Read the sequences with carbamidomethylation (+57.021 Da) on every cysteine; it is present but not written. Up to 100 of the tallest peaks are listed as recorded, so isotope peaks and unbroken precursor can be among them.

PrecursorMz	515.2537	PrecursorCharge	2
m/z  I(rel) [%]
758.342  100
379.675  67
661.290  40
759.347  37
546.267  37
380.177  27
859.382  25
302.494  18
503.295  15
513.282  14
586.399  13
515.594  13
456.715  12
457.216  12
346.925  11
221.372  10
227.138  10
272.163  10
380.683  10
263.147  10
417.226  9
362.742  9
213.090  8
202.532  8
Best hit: VATPDEQNR
Certainty: very high, 99%
Competing matches: -
PTMs: none | Share of listed intensity explained: 72% | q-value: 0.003 | Protein: Attractin (ATRN, O75882) | Location: 1183-1191 | Organism: Homo sapiens | Cleavage: one end was not made by the enzyme | Residues whose order the peaks leave open: V1-A2, Q7-R9
Fragment ions: 758.342 = y6; 379.675 = y6++; 661.290 = y5; 759.347 = y6 13C; 546.267 = y4; 380.177 = y6++ 13C; 859.382 = y7; 456.715 = y8-H2O++; 457.216 = y8-H2O++ 13C; 272.163 = b3; 417.226 = y3

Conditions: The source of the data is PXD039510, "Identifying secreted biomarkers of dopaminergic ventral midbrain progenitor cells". Species sampled: Homo sapiens. Secreted proteins from human embryonic stem cell-derived caudal (dopaminergic) and rostral ventral midbrain progenitor cultures were compared by shotgun proteomics to find supernatant biomarkers for quality control of cell therapy products for Parkinson's disease. The two variants differ only by FGF8b addition at day 9 for the caudal condition; global supernatant and extracellular-vesicle enriched fractions were analysed. Experimental condition: method: label-free LC-MS/MS, Q Exactive HF-X. Proteolysis was carried out with trypsin. These are HCD spectra.